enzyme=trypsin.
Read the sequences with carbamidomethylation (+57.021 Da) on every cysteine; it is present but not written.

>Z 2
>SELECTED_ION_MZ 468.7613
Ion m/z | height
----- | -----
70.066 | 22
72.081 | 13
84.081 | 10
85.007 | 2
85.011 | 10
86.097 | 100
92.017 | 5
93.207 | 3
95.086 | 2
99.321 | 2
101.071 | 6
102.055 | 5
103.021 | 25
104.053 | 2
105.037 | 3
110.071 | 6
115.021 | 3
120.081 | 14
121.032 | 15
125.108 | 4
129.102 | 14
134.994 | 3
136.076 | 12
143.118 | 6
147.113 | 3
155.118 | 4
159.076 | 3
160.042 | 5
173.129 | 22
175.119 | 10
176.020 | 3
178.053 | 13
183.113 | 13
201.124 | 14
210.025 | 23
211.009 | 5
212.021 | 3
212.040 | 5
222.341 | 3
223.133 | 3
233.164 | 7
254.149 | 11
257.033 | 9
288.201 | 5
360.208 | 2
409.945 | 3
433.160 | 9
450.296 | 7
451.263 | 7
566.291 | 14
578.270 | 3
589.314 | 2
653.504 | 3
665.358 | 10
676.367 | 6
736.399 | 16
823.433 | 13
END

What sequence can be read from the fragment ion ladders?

Converting the precursor at m/z 468.7613 (2+) to neutral mass gives 935.508 Da.

y-ion series, C-terminus onward, starting at 19.018 (water plus a proton):
y1 175.119: +156.101 = R
y2 288.201: +113.082 = L/I
y3 451.263: +163.062 = Y
y4 566.291: +115.028 = D
y5 665.358: +99.067 = V
y6 736.399: +71.041 = A
y7 823.433: +87.034 = S
Final y -> MH+: 113.08 = L/I

Calculated mass 935.508 Da; matched peptide LSAVDYIR. The mass differences alone cannot distinguish L from I.

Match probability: 0.99
Fragment annotation: 72.081 is imm V | 86.097 is imm L/I | 136.076 is imm Y | 159.076 is internal SA | 173.129 is a2 | 175.119 is y1 | 183.113 is b2-H2O | 201.124 is b2 | 254.149 is b3-H2O | 288.201 is y2 | 451.263 is y3 | 566.291 is y4 | 665.358 is y5 | 736.399 is y6 | 823.433 is y7